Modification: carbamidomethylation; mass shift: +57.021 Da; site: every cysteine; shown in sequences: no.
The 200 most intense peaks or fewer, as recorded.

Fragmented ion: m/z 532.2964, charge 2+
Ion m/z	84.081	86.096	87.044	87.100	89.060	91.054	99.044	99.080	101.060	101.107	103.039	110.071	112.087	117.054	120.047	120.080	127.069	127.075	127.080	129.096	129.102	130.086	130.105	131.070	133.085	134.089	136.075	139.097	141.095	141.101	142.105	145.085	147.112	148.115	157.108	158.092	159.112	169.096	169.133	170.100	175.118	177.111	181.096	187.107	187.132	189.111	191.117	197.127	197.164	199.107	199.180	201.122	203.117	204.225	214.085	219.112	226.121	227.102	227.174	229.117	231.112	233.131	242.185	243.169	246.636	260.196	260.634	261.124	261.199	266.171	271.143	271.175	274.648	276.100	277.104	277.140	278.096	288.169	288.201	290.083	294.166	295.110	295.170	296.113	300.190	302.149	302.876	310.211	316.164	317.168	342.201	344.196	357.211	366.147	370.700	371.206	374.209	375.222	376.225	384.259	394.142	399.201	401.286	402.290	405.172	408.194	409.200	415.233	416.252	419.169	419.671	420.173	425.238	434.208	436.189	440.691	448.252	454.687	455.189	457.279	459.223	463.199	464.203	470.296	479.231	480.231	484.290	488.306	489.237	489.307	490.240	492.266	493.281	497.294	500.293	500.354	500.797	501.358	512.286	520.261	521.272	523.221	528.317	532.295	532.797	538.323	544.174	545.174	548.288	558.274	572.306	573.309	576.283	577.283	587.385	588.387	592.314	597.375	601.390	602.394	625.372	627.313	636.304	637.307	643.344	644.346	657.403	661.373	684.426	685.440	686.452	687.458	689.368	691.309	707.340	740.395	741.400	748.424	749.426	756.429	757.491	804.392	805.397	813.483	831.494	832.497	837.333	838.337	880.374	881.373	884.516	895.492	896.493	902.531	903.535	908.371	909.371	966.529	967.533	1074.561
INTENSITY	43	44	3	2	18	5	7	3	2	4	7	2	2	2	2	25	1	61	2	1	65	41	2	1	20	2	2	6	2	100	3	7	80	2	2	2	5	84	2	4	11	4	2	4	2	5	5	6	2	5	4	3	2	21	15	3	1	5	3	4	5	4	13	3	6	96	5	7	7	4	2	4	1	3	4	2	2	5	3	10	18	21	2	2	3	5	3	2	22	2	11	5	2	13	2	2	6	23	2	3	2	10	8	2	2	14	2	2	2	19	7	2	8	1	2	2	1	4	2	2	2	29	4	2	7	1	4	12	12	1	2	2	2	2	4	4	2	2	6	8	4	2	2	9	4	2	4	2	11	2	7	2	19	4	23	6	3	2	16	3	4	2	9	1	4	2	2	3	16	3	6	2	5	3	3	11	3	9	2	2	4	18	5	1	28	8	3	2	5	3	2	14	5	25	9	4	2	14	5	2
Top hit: PAFM[Oxidation]LLDLK (confidence 99%)
PTMs: oxidation on M4; Monoisotopic mass: 1062.5784 Da; Mass error: -0.1 ppm; Share of listed intensity explained: 66%; Bond coverage: 8 of 8; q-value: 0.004; Protein: Lipoamide acyltransferase component of branched-chain alpha-keto acid dehydrogenase complex, mitochondrial (Dbt, P53395); Location: 474-482; Neutral mass: 1062.578 Da; Peptide ends: one end was not made by the enzyme; Residues the ladder does not order: none
What each peak is: 141.101 is a2 | 260.196 is y2 | 169.096 is b2 | 147.112 is y1 | 129.102 is y1-H2O | 86.096 is Imm-L/I | 84.081 is Imm-K-NH3 | 130.086 is y1-NH3 | 463.199 is b4 | 831.494 is y7-CH4SO | 120.080 is Imm-F | 902.531 is y8-CH4SO | 375.222 is y3 | 316.164 is b3 | 295.110 is int FM[Oxidation] | 576.283 is b5 | 804.392 is b7 | 601.390 is y5 | 684.426 is y6-CH4SO | 408.194 is int FM[Oxidation]L | 895.492 is y7 | 966.529 is y8 | 242.185 is y2-H2O | 366.147 is int AFM[Oxidation] | 489.237 is int M[Oxidation]LLD | 488.306 is y4 | 342.201 is int LLD | 740.395 is b7-CH4SO | 548.288 is a5 | 399.201 is b4-CH4SO | 903.535 is y8-CH4SO iso1 | 532.295 is parent++ | 748.424 is y6 | 832.497 is y7-CH4SO iso1 | 261.199 is y2 iso1 | 479.231 is int AFM[Oxidation]L | 261.124 is int M[Oxidation]L | 512.286 is b5-CH4SO | 374.209 is int M[Oxidation]LL | 689.368 is b6 | 191.117 is int AF-CO | 967.533 is y8 iso1 | 805.397 is b7 iso1 | 896.493 is y7 iso1 | 288.169 is a3 | 464.203 is b4 iso1 | 170.100 is b2 iso1 | 532.797 is parent++ iso1 | 229.117 is int LD | 500.293 is parent-CH4SO++ | 625.372 is b6-CH4SO | 233.131 is int M[Oxidation]L-CO | 577.283 is b5 iso1 | 101.107 is Imm-K | 199.180 is int LL-CO | 602.394 is y5 iso1 | 201.122 is int LD-CO | 741.400 is b7-CH4SO iso1 | 227.174 is int LL | 219.112 is int AF | 142.105 is a2 iso1 | 661.373 is a6 | 243.169 is y2-NH3 | 749.426 is y6 iso1 | 500.797 is parent-CH4SO++ iso1 | 376.225 is y3 iso1 | 416.252 is y7-CH4SO++ | 470.296 is y4-H2O | 317.168 is b3 iso1 | 409.200 is int FM[Oxidation]L iso1 | 148.115 is y1 iso1 | 296.113 is int FM[Oxidation] iso1 | 490.240 is int M[Oxidation]LLD iso1 | 357.211 is y3-H2O | 130.105 is y1-H2O iso1 | 87.100 is Imm-L/I iso1 | 558.274 is b5-H2O | 489.307 is y4 iso1 | 480.231 is int AFM[Oxidation]L iso1 | 448.252 is y7++

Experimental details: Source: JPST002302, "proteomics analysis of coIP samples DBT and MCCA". Species: Mus musculus. Recorded for this sample: genotype: wild type; treatment: anti-DBT antibody pull-down. The protein sample was treated with trypsin for digestion. Fragment spectra were generated by HCD and measured on Q Exactive.